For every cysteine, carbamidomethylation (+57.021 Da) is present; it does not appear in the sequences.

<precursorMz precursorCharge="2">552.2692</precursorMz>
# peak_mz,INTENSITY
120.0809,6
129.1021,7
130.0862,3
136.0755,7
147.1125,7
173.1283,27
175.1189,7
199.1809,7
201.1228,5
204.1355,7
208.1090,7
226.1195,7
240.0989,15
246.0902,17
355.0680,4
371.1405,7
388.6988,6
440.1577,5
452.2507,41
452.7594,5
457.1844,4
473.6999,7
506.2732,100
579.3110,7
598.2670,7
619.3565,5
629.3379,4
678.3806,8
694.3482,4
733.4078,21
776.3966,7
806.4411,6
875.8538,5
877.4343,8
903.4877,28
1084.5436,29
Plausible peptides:
  [Gln->pyro-Glu]-QQMNIPAYR: confident
Elemental formula: C48H74N14O14S | Backbone bonds with an ion: 5 of 8 | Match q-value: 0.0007 | Neutral mass: 1102.524 Da
Assigned peaks: y4 (506.2732), y6 (733.4078), b2 (240.0989), y1 (175.1189), b5 (598.2670), b3 (371.1405), immonium Y (136.0755), y5 (619.3565)

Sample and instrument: Species in the dataset: Spodoptera frugiperda and Trichoplusia ni. Sample conditions: strain: High Five; material: cells; extract: tryptic peptides, high pH reversed-phase prefractionated; method: MaxQuant Andromeda peak list, HCD FTMS. Proteins were cut into peptides with trypsin. Processing: isotope clusters collapsed and converted to charge 1; other peaks left as measured.